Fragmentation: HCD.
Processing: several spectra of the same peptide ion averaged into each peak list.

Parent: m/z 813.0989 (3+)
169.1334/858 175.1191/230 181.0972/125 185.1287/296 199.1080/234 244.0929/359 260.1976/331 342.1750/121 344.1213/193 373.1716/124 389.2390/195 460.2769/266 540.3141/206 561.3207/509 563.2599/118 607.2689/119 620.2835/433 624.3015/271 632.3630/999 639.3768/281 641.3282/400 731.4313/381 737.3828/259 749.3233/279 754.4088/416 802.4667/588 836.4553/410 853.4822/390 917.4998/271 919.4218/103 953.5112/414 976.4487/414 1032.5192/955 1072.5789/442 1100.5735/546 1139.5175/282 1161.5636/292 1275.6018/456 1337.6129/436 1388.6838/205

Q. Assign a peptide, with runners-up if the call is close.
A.
#1 ALLDNNIVPVINEN[+0.9840]DAVATAEIK | 98%

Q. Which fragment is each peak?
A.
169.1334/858 [?] 175.1191/230 [?] 181.0972/125 [?] 185.1287/296 [b2] 199.1080/234 [?] 244.0929/359 [internal NE] 260.1976/331 [y2] 342.1750/121 [internal NNI] 344.1213/193 [internal DNN] 373.1716/124 [internal ATAE] 389.2390/195 [y3] 460.2769/266 [y4] 540.3141/206 [?] 561.3207/509 [y5] 563.2599/118 [?] 607.2689/119 [?] 620.2835/433 [?] 624.3015/271 [b6-NH3] 632.3630/999 [y6] 639.3768/281 [?] 641.3282/400 [b6] 731.4313/381 [y7] 737.3828/259 [b7-NH3] 749.3233/279 [?] 754.4088/416 [b7] 802.4667/588 [y8] 836.4553/410 [b8-NH3] 853.4822/390 [b8] 917.4998/271 [y9] 919.4218/103 [?] 953.5112/414 [?] 976.4487/414 [?] 1032.5192/955 [y10] 1072.5789/442 [?] 1100.5735/546 [?] 1139.5175/282 [?] 1161.5636/292 [y11] 1275.6018/456 [y12] 1337.6129/436 [?] 1388.6838/205 [y13]